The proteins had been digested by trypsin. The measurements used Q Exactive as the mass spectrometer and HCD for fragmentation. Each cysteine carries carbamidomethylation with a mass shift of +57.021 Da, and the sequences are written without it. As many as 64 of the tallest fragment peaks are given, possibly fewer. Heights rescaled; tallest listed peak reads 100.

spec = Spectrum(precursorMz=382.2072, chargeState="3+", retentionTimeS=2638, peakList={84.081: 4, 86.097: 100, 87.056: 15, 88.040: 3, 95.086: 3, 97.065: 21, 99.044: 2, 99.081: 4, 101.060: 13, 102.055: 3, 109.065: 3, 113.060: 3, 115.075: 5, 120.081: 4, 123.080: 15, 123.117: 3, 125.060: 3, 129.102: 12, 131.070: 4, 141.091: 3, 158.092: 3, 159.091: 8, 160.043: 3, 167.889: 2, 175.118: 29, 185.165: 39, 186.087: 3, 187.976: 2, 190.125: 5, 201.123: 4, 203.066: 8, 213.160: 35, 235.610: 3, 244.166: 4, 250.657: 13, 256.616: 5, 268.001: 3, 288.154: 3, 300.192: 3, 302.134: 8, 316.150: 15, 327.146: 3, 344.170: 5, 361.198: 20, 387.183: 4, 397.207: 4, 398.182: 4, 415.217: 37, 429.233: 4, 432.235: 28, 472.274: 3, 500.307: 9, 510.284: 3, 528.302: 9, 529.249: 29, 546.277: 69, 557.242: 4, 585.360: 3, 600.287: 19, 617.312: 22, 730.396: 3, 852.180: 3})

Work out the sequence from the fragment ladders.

In neutral form, the 3+ precursor at m/z 382.2072 has a mass of 1143.600 Da.

In the y series, reading runs from the C-terminus and begins at water plus a proton (19.018):
y1 175.118: +156.100 = R
y2 361.198: +186.080 = W
y3 432.235: +71.037 = A
y4 546.277: +114.042 = N
y5 617.312: +71.035 = A
y6 730.396: +113.084 = L/I
Remainder from the last y ion to MH+: 414.21 = a gap, not read here

b series, read from the N-terminus, beginning at a proton (1.007):
b2 213.160: +212.153 = a gap that may be L/I + V (this step gives no order)
b3 300.192: +87.032 = S
b4 415.217: +115.025 = D
b5 528.302: +113.085 = L/I

Together the steps give [212.153]SDLANAWR, with each open stretch written as its mass. Leu and Ile weigh the same, so both are written L.

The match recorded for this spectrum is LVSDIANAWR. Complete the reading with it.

The gap of 212.153 is LV, calculated 212.152.
Whole peptide: calculated 1143.604 Da, measured 1143.600.

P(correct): 0.99
Labelled peaks: 86.097: imm. L/I, 546.277: y4, 185.165: a2, 415.217: b4, 213.160: b2, 529.249: y4-NH3, 175.118: y1, 432.235: y3, 617.312: y5, 361.198: y2, 600.287: y5-NH3, 316.150: int(SDI), 87.056: imm. N, 528.302: b5, 500.307: a5, 159.091: imm. W, 203.066: int(SD), 302.134: int(VSD), 344.170: y2-NH3, 397.207: b4-H2O, 186.087: int(AN), 300.192: b3, 730.396: y6, 158.092: y1-NH3, 88.040: imm. D